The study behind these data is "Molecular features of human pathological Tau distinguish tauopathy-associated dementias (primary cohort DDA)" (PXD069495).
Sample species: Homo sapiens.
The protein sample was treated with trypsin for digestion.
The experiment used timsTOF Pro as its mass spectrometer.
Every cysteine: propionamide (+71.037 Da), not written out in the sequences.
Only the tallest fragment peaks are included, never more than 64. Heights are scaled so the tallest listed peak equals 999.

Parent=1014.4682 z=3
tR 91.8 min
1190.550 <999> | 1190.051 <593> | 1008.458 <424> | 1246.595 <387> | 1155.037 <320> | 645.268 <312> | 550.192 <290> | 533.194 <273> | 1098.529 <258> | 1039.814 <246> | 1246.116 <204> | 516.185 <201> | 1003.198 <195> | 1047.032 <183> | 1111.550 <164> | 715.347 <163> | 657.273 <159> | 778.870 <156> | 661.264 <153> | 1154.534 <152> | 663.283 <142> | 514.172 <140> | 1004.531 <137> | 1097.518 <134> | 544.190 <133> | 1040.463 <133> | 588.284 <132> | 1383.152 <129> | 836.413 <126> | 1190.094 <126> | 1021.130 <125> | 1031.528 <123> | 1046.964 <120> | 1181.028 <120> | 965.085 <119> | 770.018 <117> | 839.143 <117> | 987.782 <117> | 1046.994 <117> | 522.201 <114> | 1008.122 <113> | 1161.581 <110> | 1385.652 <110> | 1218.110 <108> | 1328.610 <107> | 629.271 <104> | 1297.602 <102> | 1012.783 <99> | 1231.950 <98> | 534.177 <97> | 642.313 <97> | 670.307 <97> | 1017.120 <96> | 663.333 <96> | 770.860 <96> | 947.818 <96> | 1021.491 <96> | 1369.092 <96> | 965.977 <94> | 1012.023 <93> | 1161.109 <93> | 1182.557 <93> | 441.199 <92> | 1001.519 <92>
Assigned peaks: y14 2+ at 778.870, y21 2+ at 1154.534, y22 2+ at 1190.051, y23 2+ at 1246.595, y25 2+ at 1383.152, b4 at 550.192, b5 at 663.283, b24 2+ at 1369.092, y11-NH3 at 1182.557, y22-H2O 2+ at 1181.028, b5-H2O at 645.268, a4 at 522.201, precursor-H2O 3+ at 1008.458, y21 2+ isotope at 1155.037, y22 2+ isotope at 1190.550
Sequences that fit:
1. EM[Oxidation]SWIADTYASTIGHYDINAHACVTGK (60%)
2. none of these (40%)